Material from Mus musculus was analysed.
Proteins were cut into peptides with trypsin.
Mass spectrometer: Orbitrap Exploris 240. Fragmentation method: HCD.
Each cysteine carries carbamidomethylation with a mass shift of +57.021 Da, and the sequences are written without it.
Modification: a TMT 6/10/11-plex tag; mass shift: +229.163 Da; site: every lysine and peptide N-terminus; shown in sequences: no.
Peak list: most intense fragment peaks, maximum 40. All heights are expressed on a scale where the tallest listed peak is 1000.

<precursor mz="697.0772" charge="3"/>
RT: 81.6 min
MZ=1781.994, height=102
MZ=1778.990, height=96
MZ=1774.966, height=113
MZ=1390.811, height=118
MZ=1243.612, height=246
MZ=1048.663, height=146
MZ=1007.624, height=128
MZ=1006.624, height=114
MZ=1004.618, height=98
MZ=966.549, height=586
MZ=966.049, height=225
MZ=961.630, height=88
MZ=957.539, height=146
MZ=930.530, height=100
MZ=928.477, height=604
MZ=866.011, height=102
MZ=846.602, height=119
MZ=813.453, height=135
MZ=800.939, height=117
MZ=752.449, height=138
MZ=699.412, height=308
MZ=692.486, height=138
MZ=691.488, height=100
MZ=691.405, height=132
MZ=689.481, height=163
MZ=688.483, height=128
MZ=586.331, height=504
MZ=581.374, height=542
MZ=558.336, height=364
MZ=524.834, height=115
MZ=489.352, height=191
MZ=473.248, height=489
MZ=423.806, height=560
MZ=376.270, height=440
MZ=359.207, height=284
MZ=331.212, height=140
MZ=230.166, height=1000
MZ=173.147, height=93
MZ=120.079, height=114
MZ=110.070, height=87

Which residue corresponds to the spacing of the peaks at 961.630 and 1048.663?
The gap is 87.033, which matches serine (S), residue mass 87.032.

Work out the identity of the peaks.
y1 376.270 | y2 489.352 | y3 846.602 | y3^2 423.806 | y4 961.630 | y5 1048.663 | y5^2 524.834 | y6^2 581.374 | y8 1390.811 | y9^2 752.449 | y11^2 866.011 | b1 359.207 | b2 473.248 | b3 586.331 | b4 699.412 | b5 813.453 | b6 928.477 | b9 1243.612 | b10^2 800.939 | a1 331.212 | a3 558.336 | precursor-NH3^3 691.405 | whole tag 230.166

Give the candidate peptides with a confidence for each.
ENIINDLSDKLK, probability 99%

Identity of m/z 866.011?
The signal at m/z 866.011 is annotated y11^2: the last 11 residues (NIINDLSDKLK), charge 2+.

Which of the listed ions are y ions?
y1, y2, y3, y4, y5, y6, y8, y9 and y11.